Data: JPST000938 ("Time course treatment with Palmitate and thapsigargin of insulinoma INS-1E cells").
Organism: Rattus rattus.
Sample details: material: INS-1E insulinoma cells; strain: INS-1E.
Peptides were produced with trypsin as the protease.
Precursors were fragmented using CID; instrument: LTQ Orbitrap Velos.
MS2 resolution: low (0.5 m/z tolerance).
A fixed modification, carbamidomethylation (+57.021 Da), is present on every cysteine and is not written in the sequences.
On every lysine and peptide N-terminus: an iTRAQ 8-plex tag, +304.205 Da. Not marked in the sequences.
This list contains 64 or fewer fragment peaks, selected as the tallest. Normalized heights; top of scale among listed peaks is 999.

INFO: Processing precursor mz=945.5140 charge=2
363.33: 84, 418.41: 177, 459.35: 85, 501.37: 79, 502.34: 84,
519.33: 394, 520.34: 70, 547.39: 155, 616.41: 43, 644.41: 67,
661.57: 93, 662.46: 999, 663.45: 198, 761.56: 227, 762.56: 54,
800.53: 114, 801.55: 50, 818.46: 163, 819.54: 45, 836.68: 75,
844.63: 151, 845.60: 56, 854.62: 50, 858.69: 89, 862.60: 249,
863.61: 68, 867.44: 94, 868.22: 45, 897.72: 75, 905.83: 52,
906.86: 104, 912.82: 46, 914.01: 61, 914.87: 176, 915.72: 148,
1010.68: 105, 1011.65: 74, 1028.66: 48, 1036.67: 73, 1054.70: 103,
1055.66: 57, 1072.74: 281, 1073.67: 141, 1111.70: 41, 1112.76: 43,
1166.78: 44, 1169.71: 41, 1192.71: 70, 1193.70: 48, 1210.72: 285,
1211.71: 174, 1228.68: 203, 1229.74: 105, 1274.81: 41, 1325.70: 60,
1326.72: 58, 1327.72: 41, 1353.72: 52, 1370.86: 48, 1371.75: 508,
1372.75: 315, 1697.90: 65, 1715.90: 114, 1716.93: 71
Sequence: IEDVTPIPSDSTRR (confidence 99%)
Mods: only the fixed ones; Molecular formula: C73[13C]7H136N23[15N]O28; Precursor error: -1.4 ppm; Matched intensity: 78%; Bonds covered: 9 of 13; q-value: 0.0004; From protein: Small ribosomal subunit protein uS11 (Rps14, P13471); Location: 129-142; Precursor neutral mass: 1889.013 Da; Residues the ladder does not order: P6-I7, S9-D10, S11-R13
Peak identities: b1+ at 418.41 | y4-H2O+ at 501.37 | y4-NH3+ at 502.34 | y4+ or a2+ at 519.33 | b2+ at 547.39 | y5-H2O+ at 616.41 | b3-H2O+ at 644.41 | b3+ at 662.46 | b3+ iso1 at 663.45 | b4+ at 761.56 | b4+ iso1 at 762.56 | y7-H2O+ at 800.53 | y7+ at 818.46 | y7+ iso1 at 819.54 | b5-H2O+ at 844.63 | b5-H2O+ iso1 at 845.60 | b13++ at 858.69 | b5+ at 862.60 | b5+ iso1 at 863.61 | y9-H2O+ at 1010.68 | y9+ at 1028.66 | b7-H2O+ at 1054.70 | b7-H2O+ iso1 at 1055.66 | b7+ at 1072.74 | b7+ iso1 at 1073.67 | y10-H2O+ at 1111.70 | y10-NH3+ at 1112.76 | b8+ at 1169.71 | y11-H2O+ at 1210.72 | y11-H2O+ iso1 at 1211.71 | y11+ at 1228.68 | y11+ iso1 at 1229.74 | y12-H2O+ at 1325.70 | b10-H2O+ at 1353.72 | b10+ at 1371.75 | b10+ iso1 at 1372.75 | b13-H2O+ at 1697.90 | b13+ at 1715.90 | b13+ iso1 at 1716.93